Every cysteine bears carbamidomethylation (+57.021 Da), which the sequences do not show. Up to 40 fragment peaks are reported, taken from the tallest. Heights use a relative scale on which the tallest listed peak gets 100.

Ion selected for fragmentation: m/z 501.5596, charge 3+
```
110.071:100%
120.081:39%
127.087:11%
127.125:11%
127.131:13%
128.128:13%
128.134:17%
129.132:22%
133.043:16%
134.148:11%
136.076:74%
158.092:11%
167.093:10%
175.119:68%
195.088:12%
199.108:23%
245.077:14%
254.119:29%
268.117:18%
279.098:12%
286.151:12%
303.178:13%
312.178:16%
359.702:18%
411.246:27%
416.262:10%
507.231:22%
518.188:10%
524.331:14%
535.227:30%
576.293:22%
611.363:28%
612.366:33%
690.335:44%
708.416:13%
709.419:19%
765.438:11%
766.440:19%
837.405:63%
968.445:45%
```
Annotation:
  175.119 y1 +R
  303.178 y2 +Q
  416.262 y3 +I
  576.293 y4 +C
  690.335 y5 +N
  837.405 y6 +F
  968.445 y7 +M
  535.227 b5
  268.117 b5^2
  158.092 y1-NH3
  286.151 y2-NH3
  199.108 a2
  507.231 a5
  167.093 internal GH-CO
  195.088 internal GH
  110.071 immonium H
  120.081 immonium F
  133.043 immonium C(cam)
Hits:
1) PENGHMFNCIQR [confident]
Mods: only the fixed ones
Formula: C62H95N21O19S2
Precursor error: +1.0 ppm
Share of listed intensity explained: 56%
Bond coverage: 7 of 11
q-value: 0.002
From protein: Glutathione S-transferase 3, mitochondrial (Mgst3, Q9CPU4)
Residues: 48-59
Taxon: Mus musculus
Measured neutral mass: 1501.657 Da
Residues the ladder does not order: P1-H5

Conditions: Species in the dataset: Acyrthosiphon pisum and Mus musculus. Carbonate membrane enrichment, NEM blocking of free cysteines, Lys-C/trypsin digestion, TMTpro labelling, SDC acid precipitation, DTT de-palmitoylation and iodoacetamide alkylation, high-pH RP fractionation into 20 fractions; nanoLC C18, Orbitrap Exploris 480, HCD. Sample conditions: material: tissue membrane protein fraction (pooled TMT mix of six tissues); tmt channels: kidney, heart, brain, liver, brown adipose tissue, white adipose tissue (2 replicates each), tissue mixture; extract: SDC-ACE enriched de-palmitoylated peptides; method: TMTpro labelling, high pH RP fractionation, Orbitrap Exploris 480, HCD; fraction: high pH fraction 03. Cleavage enzyme: trypsin. The fragmentation method was HCD.